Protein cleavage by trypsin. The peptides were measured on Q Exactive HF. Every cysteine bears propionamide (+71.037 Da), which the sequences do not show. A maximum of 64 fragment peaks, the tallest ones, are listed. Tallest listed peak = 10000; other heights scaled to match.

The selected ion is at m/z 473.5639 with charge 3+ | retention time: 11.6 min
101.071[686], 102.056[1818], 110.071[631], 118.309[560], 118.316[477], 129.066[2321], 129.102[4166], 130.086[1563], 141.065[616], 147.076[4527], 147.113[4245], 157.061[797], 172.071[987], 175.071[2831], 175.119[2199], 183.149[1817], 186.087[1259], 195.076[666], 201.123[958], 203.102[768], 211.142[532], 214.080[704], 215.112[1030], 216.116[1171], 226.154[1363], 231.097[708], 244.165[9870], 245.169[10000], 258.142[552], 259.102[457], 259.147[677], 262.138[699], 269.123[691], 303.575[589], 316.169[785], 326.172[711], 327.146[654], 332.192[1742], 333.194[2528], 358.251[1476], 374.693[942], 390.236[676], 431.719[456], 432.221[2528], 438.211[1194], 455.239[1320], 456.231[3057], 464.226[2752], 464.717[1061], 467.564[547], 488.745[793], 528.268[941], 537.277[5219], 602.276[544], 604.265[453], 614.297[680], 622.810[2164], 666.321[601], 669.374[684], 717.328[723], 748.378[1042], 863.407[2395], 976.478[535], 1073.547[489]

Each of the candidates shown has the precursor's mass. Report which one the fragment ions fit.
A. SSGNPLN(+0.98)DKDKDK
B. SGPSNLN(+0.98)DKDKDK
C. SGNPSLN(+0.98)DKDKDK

A. The matched b and y ions number 13 for A, 9 for B and 10 for C.

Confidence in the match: 0.99
Assignments: 147.113 [y1 +K], 262.138 [y2 +D], 390.236 [y3 +K], 748.378 [y6 +DKD], 374.693 [y6 2+], 863.407 [y7 +N(+0.98)], 976.478 [y8 +L], 488.745 [y8 2+], 1073.547 [y9 +P], 537.277 [y9 2+], 622.810 [y11 2+ +GN], 666.321 [y12 2+ +S], 175.071 [b2 +SS], 129.102 [y1-H2O], 130.086 [y1-NH3], 528.268 [y9-H2O 2+], 614.297 [y11-NH3 2+], 157.061 [b2-H2O], 214.080 [b3-H2O], 147.076 [a2], 467.564 [prec-H2O 3+], 259.102 [internal SGN], 269.123 [internal GNP], 326.172 [internal PLN(+0.98)]